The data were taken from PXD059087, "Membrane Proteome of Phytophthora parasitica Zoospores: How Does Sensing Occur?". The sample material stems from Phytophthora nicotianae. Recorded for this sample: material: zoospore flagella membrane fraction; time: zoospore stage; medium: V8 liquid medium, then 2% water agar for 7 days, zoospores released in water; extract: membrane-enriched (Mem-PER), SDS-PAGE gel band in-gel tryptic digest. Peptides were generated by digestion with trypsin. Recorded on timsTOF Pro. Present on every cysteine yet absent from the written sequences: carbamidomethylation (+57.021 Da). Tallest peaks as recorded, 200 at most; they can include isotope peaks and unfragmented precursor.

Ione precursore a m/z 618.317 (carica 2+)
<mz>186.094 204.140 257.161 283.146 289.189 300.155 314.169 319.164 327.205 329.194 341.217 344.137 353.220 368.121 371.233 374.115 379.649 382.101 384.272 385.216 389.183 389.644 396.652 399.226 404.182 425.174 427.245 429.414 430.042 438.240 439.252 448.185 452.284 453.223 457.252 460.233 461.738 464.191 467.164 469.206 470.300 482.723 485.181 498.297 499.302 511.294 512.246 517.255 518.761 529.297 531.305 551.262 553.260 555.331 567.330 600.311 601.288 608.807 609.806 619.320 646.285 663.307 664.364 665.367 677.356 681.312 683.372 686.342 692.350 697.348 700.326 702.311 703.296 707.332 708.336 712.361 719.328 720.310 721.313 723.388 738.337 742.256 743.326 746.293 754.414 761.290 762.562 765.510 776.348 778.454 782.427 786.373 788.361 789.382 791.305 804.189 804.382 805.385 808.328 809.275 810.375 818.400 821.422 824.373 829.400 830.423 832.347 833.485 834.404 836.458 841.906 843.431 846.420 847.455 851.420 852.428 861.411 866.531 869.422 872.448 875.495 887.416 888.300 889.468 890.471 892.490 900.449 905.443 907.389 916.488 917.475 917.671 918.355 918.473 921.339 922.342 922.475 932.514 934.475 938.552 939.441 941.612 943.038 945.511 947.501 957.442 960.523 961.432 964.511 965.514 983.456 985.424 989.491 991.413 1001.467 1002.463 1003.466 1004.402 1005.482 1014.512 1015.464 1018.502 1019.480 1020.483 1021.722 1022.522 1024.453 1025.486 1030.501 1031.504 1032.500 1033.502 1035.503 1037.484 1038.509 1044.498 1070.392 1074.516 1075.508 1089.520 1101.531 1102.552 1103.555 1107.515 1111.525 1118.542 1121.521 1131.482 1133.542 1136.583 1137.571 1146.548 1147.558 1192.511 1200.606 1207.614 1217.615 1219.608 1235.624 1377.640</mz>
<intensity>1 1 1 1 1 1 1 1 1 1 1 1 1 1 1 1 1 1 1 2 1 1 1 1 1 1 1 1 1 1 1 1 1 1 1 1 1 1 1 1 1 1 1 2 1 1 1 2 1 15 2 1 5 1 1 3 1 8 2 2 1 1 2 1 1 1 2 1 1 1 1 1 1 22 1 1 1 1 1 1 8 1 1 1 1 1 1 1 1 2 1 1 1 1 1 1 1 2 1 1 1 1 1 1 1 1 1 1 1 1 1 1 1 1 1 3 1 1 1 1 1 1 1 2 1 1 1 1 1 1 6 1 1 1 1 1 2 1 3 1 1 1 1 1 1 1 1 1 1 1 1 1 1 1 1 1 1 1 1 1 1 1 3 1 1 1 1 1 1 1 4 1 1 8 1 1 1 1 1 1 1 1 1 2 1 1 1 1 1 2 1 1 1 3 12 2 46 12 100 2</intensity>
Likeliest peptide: unassigned
Neutral mass: 1234.619 Da